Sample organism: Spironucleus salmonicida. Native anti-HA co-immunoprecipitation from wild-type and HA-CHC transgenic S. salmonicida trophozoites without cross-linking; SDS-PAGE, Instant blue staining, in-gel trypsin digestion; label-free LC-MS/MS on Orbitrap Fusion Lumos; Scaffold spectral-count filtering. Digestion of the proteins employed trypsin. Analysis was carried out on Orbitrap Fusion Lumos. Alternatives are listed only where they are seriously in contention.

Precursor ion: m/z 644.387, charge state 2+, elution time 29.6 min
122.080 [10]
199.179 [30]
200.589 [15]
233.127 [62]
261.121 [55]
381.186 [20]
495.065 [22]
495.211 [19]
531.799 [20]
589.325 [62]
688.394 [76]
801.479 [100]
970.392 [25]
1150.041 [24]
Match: LIPYIVINNTK - fairly confident, 90%
Monoisotopic mass: 1286.7598 Da; Matched intensity: 71%; Bonds covered: 3 of 10; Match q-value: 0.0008
Labelled peaks: 801.48 is y7, 688.39 is y6, 589.33 is y5, 233.13 is internal-PY-CO, 261.12 is internal-PY, 199.18 is a2